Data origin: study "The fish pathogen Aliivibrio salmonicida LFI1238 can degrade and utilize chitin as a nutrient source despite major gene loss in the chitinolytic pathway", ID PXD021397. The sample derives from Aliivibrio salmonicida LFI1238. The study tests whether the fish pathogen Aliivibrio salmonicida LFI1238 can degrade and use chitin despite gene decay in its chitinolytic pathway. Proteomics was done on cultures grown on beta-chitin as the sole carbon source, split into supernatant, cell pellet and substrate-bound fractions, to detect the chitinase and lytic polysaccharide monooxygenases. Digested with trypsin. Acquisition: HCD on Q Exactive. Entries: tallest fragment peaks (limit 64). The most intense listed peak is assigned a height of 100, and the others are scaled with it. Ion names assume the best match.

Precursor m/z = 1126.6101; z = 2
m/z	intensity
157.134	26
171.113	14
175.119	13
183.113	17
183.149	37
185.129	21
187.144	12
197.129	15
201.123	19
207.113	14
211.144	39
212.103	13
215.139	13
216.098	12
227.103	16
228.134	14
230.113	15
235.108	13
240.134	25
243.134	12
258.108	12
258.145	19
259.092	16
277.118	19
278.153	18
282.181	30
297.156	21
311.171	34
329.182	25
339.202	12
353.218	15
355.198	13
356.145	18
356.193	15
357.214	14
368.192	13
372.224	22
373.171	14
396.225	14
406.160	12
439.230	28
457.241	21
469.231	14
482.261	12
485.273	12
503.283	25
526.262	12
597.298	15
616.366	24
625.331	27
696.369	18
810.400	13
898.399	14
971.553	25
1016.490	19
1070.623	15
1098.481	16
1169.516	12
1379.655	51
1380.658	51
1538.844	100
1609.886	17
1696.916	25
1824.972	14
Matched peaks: 503.283 = y4 | 616.366 = y5 | 971.553 = y8 | 1070.623 = y9 | 1538.844 = y13 | 1609.886 = y14 | 1696.916 = y15 | 1824.972 = y17 | 357.214 = b4 | 485.273 = b6 | 339.202 = b4-H2O | 625.331 = b8-H2O | 696.369 = b9-H2O | 212.103 = internal TAG-H2O | 216.098 = internal GAS | 230.113 = internal TAG | 240.134 = internal GVT-H2O | 258.145 = internal GVT | 329.182 = internal GVTA | 356.145 = internal PEE | 356.193 = internal NQI | 469.231 = internal PEEL
Ranked matches:
  VGVTAGASAPEELVNQIIEQVK - probable, 85%
Intensity explained: 37%
Cleavages seen: 10 of 21
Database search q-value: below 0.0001
Protein match: 4-hydroxy-3-methylbut-2-enyl diphosphate reductase (ispH, B6ENC7)
Protein positions: 262-283
Neutral mass: 2251.206 Da
Order taken from the database: V1-T4, P10-L13, N15-I17, E19-K22